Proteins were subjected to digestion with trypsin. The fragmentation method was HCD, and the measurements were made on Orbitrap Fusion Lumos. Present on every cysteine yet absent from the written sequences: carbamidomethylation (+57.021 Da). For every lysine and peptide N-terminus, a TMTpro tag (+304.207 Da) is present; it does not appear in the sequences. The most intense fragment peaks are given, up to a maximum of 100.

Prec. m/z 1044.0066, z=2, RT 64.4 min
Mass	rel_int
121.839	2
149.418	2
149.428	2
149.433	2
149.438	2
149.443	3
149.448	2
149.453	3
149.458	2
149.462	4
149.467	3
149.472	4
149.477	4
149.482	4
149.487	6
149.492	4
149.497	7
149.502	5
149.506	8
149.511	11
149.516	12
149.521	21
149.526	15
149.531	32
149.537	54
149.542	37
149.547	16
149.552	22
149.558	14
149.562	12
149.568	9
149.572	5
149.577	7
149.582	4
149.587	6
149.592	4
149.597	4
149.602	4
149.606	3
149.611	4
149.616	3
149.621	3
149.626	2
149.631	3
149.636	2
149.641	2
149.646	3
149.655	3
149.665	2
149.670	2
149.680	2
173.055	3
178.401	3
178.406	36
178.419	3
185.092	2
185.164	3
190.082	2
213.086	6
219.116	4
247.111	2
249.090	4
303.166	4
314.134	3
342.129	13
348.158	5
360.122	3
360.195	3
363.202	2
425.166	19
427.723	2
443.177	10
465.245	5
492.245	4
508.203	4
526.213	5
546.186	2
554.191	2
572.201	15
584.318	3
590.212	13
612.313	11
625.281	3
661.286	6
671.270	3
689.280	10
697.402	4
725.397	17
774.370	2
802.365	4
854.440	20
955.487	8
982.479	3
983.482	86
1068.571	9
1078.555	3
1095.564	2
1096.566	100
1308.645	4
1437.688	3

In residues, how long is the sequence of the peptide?
15 residues long.

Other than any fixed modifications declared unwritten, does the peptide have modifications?
Yes. The peptide carries the following: oxidation on M11.

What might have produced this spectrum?
CFIEEIPDETM(ox)VIGN (0.99)

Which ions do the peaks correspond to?
b6 1096.566 | b5 983.482 | b4 854.440 | b3 725.397 | internal PDETM(ox) 590.212 | internal PDE 342.129 | b2 612.313 | internal PDETM(ox)V 689.280 | internal PDET 443.177 | a6 1068.571 | a5 955.487 | b1 465.245 | internal TM(ox)V 348.158 | b8 1308.645 | a3 697.402 | y3 303.166 | b6-H2O 1078.555 | b9 1437.688 | a2 584.318 | y2-NH3 173.055 | internal M(ox)VI 360.195 | y2 190.082

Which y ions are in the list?
y2 and y3.

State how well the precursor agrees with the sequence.
Calculated m/z: 1044.0034; error: +3.0 ppm.

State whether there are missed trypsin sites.
No site was missed.